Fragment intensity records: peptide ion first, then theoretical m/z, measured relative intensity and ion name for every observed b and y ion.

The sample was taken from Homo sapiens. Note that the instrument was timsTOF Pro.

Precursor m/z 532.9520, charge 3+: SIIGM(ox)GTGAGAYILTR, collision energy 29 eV
(389.251 422) y3
(502.335 674) y4
(665.398 388) y5
(676.333 296) b7
(733.355 364) b8
(736.435 112) y6
(793.457 529) y7
(864.494 422) y8
(921.515 999) y9
(932.451 228) b11

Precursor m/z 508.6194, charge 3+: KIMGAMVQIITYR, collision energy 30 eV
(338.182 556) y2
(373.227 350) b3
(430.248 469) b4
(439.230 510) y3
(501.285 731) b5
(552.314 999) y4
(632.326 422) b6
(665.398 505) y5
(731.394 453) b7
(793.457 417) y6
(859.453 438) b8
(892.525 299) y7

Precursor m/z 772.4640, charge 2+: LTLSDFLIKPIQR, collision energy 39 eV
(416.262 534) y3
(513.314 496) y4
(530.282 596) b5
(641.409 496) y5
(677.350 999) b6
(754.493 472) y6
(790.435 542) b7
(867.577 488) y7
(903.519 170) b8
(1014.646 387) y8
(1128.666 395) b10
(1129.673 186) y9
(1216.705 612) y10

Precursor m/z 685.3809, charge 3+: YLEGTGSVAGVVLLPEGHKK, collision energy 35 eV
(412.267 988) y3
(469.288 331) y4
(598.331 262) y5
(624.377 604) y12++
(695.383 721) y6
(745.938 331) y15++
(796.462 662) y16++
(808.468 539) y7
(824.973 999) y17++
(889.494 449) y18++
(921.552 502) y8
(935.447 331) b10
(1020.620 732) y9
(1034.515 107) b11
(1176.710 326) y11
(1247.747 150) y12

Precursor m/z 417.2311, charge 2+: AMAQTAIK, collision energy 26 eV
(260.197 812) y2
(331.234 843) y3
(432.282 390) y4
(560.340 827) y5
(574.265 726) b6
(631.377 999) y6
(762.418 679) y7

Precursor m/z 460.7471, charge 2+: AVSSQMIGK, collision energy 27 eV
(317.218 842) y3
(448.259 274) y4
(576.317 399) y5
(604.276 146) b6
(663.349 224) y6
(717.360 70) b7
(750.381 999) y7
(774.381 230) b8
(849.450 149) y8

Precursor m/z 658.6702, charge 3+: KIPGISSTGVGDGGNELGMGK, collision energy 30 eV
(242.186 747) b2
(392.196 445) y4
(505.280 772) y5
(509.345 680) b5
(567.266 445) y12++
(748.366 428) y7
(784.456 504) b8
(805.387 907) y8
(841.478 520) b9
(862.409 437) y9
(866.912 999) y19++
(940.546 252) b10
(977.436 865) y10
(997.568 546) b11
(1034.457 453) y11
(1133.526 403) y12
(1340.680 562) b15